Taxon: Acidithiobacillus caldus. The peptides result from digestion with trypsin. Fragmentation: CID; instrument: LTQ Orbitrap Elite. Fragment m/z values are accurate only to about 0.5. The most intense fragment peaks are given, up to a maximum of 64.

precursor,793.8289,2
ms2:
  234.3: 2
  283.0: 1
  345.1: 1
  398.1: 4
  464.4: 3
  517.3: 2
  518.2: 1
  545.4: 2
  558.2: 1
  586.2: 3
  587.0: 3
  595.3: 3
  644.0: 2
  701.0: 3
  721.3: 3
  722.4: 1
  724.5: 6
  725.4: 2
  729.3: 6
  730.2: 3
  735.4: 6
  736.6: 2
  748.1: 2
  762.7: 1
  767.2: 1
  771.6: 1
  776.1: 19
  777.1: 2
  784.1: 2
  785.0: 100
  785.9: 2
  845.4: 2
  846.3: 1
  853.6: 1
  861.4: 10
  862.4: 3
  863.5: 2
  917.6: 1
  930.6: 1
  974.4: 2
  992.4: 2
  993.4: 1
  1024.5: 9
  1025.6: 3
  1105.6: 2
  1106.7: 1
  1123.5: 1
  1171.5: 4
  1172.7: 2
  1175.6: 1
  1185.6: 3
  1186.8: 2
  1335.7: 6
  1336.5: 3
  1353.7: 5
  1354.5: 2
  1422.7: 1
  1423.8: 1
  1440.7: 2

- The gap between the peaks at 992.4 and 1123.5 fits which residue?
  Subtraction gives 131.1, which matches the residue mass of methionine (M) (131.0).

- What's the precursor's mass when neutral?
  Result 1585.643 Da; calc: (m/z − 1.00728) × 2.

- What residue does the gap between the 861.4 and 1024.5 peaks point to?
  Here the gap is 163.1, a match for tyrosine (Y) with its residue mass of 163.1.

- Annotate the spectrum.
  {"y4": 464.4, "y5": 595.3, "y7": 861.4, "y8": 1024.5, "y9": 1171.5, "y9++": 586.2, "y11++": 701.0, "y12++": 729.3, "b8": 992.4, "b9": 1123.5, "b11": 1353.7, "b4-H2O": 398.1, "b7-H2O": 845.4, "parent-H2O++": 785.0, "y7 M+1": 862.4, "b8 M+1": 993.4, "y8 M+1": 1025.6, "b11 M+1": 1354.5}

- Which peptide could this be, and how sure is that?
  EGNDFYHEMTESK
Confidence in the match: 0.99
Other possibilities: nothing close

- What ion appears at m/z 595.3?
  m/z 595.3, ion y5, the last 5 residues (MTESK), charge 1+.